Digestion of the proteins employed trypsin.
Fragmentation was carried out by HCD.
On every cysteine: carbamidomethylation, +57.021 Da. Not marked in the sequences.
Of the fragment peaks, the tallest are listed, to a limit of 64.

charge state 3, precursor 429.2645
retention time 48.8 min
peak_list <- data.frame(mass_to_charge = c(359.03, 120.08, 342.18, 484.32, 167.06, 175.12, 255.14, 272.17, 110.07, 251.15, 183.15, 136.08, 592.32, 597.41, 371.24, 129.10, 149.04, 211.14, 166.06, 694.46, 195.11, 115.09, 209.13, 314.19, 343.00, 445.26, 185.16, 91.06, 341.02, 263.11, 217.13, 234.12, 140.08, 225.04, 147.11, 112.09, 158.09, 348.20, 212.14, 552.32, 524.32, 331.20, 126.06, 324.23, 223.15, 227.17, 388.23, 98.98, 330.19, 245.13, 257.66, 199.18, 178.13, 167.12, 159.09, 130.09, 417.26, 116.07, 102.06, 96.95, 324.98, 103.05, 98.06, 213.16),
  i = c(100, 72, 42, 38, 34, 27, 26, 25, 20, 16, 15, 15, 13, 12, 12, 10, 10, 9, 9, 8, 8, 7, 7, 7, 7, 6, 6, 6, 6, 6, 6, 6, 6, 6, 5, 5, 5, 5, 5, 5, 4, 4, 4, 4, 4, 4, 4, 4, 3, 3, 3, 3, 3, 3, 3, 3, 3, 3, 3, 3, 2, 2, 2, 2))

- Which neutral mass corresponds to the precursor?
  1284.772 Da, obtained as 3 × (m/z − 1.00728).

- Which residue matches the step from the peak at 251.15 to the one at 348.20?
  The difference is 97.05, which corresponds to proline (P), residue mass 97.05.

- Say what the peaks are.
  175.12 -> y_1 +R; 272.17 -> y_2 +P; 371.24 -> y_3 +V; 484.32 -> y_4 +L; 597.41 -> y_5 +L; 694.46 -> y_6 +P; 251.15 -> b_2 +LH; 348.20 -> b_3 +P; 445.26 -> b_4 +P; 592.32 -> b_5 +F; 158.09 -> y_1-NH3; 255.14 -> y_2-NH3; 330.19 -> b_3-H2O; 223.15 -> a_2; 417.26 -> a_4; 167.12 -> int PP-CO; 183.15 -> int PL-CO; 185.16 -> int LV-CO; 195.11 -> int PP; 199.18 -> int LL-CO; 211.14 -> int PL; 213.16 -> int LV; 217.13 -> int PF-CO; 227.17 -> int LL; 245.13 -> int PF; 324.23 -> int PLL; 342.18 -> int PPF; 552.32 -> int PPFPL; 110.07 -> Imm-H; 112.09 -> Imm-R-NH3; 120.08 -> Imm-F

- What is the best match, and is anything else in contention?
    LHPPFPLLVPR, probability 0.99

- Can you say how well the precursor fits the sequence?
  By calculation the m/z is 429.2642, which means an error of +0.8 ppm.

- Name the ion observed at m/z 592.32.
  That's b_5 at m/z 592.32, in other words the first 5 residues (LHPPF), charge 1+.